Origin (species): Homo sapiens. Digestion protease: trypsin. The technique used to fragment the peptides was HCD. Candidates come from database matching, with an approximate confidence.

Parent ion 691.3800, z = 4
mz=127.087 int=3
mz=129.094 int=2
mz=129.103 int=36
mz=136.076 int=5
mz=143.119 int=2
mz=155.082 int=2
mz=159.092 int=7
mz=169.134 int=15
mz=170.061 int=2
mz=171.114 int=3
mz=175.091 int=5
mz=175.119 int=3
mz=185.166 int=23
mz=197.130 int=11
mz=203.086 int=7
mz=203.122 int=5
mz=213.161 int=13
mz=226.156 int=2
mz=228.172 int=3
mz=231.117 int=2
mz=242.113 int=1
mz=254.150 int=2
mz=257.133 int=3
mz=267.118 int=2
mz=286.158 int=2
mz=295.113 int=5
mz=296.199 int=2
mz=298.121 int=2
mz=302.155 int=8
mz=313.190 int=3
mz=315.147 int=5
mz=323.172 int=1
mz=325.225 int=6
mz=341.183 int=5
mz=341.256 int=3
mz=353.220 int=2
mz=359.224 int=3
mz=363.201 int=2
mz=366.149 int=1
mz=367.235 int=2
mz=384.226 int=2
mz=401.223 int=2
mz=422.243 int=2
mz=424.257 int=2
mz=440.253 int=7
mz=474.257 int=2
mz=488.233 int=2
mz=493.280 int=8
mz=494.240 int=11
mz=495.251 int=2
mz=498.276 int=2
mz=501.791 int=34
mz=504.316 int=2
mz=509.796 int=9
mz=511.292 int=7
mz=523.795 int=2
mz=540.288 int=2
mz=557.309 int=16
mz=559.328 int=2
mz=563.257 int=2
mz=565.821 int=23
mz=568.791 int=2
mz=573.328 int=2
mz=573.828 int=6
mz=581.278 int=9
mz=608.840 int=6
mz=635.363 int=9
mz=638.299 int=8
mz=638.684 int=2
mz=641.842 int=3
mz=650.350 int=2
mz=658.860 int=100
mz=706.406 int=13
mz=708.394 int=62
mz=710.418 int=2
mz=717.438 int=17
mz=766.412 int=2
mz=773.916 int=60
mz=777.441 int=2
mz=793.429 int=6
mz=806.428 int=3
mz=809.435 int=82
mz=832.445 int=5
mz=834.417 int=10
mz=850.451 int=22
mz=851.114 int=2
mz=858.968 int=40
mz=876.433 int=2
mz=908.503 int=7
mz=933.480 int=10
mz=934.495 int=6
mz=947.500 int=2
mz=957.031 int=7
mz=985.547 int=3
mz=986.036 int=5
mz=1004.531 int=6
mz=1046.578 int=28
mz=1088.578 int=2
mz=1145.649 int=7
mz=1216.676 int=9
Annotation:
m/z 175.119: y1
m/z 363.201: y3
m/z 717.438: y6
m/z 359.224: y6 2+
m/z 501.791: y9 2+
m/z 565.821: y10 2+
m/z 658.860: y11 2+
m/z 708.394: y12 2+
m/z 773.916: y13 2+
m/z 809.435: y14 2+
m/z 858.968: y15 2+
m/z 908.503: y16 2+
m/z 957.031: y17 2+
m/z 985.547: y18 2+
m/z 213.161: b2
m/z 341.256: b3
m/z 504.316: b4
m/z 635.363: b5
m/z 706.406: b6
m/z 793.429: b7
m/z 850.451: b8
m/z 947.500: b9
m/z 474.257: b9 2+
m/z 1046.578: b10
m/z 523.795: b10 2+
m/z 1145.649: b11
m/z 573.328: b11 2+
m/z 1216.676: b12
m/z 608.840: b12 2+
m/z 493.280: y9-NH3 2+
m/z 557.309: y10-NH3 2+
m/z 650.350: y11-NH3 2+
m/z 832.445: b8-H2O
m/z 185.166: a2
m/z 127.087: int(GP-CO)
m/z 143.119: int(VA-CO)
m/z 155.082: int(GP)
m/z 169.134: int(PV-CO)
m/z 171.114: int(VA)
m/z 175.091: int(MA-CO)
m/z 197.130: int(PV)
m/z 203.086: int(MA)
m/z 203.122: int(MV-CO)
m/z 228.172: int(VK)
m/z 231.117: int(MV)
m/z 242.113: int(SGP)
m/z 254.150: int(GPV)
m/z 267.118: int(YM-CO)
m/z 286.158: int(VW)
m/z 295.113: int(YM)
m/z 296.199: int(PVV)
m/z 302.155: int(VAM)
m/z 315.147: int(WQ)
m/z 341.183: int(SGPV)
m/z 353.220: int(GPVV)
m/z 366.149: int(YMA)
m/z 367.235: int(PVVA)
m/z 401.223: int(VVAM)
m/z 488.233: int(AMVW)
m/z 498.276: int(PVVAM)
m/z 136.076: imm(Y)
m/z 159.092: imm(W)
Peptide call: LVKYMASGPVVAMVWQGLDVVRTSR, probability 0.99
Chemical formula: C124H204N34O33S2; Mass error: +5.0 ppm; Share of listed intensity explained: 80%; Bonds covered: 18 of 24; From protein: Nucleoside diphosphate kinase 3 (NME3, Q13232); Protein positions: 81-105; Neutral mass: 2761.491 Da